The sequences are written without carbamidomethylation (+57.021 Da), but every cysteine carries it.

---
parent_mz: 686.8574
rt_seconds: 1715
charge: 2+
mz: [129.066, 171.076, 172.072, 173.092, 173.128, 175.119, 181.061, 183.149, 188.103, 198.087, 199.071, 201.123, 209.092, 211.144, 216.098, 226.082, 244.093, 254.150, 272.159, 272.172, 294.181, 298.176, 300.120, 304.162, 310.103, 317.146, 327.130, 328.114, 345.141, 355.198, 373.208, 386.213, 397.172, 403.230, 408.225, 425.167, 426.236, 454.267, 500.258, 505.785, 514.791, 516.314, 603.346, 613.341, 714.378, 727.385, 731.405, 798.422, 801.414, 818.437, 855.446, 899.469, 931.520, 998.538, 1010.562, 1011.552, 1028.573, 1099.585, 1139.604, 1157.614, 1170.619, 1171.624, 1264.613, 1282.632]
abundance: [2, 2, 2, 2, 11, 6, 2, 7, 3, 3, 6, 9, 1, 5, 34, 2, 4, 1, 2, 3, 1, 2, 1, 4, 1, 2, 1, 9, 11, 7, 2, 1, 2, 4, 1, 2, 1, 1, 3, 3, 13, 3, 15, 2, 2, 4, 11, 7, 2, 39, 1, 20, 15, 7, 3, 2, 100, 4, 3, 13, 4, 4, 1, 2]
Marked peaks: y1 +R 175.119, y2 +E 304.162, y3 +V 403.230, y4 +L 516.314, y5 +S 603.346, y6 +Q 731.405, y7 +S 818.437, y8 +L 931.520, y9 +P 1028.573, y9^2+ 514.791, y10 +E 1157.614, b2 +TN 216.098, b3 +E 345.141, y6-NH3 714.378, y7-NH3 801.414, y9-H2O 1010.562, y9-NH3 1011.552, y9-H2O^2+ 505.785, y10-H2O 1139.604, b2-H2O 198.087, b2-NH3 199.071, b3-H2O 327.130, b3-NH3 328.114, b4-NH3 425.167, a2 188.103, a3 317.146, int(PL-CO) 183.149, int(PL) 211.144, int(NE-H2O) 226.082, int(NE) 244.093, int(PLS) 298.176, int(PLSQ) 426.236
Peptide: TNEPLSQSLVER [99%]
Formula: C57H97N17O22 | Theoretical neutral mass: 1371.6994 Da | Precursor mass error: +0.6 ppm | Bond coverage: 10 of 11 | Protein match: Peptidyl-dipeptidase Dcp (Fjoh_1608, A5FJI3) | Organism: Flavobacterium johnsoniae | Neutral mass: 1371.700 Da | Order taken from the database: T1-N2
Likely interfering peptide: SIATVTANLNNPR, 2+, precursor 685.87. Ions: b2 201.123, b3 272.159, y2 272.172, b4 373.208, y3 386.213, y4 500.258, y5 613.341, y6 727.385, y7 798.422, y8 899.469, y9 998.538, y10 1099.585, y11 1170.619

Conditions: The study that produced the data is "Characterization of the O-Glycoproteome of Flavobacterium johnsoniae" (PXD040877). organism=Flavobacterium johnsoniae UW101. The proteins had been digested by trypsin. Instrument for these spectra: Orbitrap Fusion Lumos.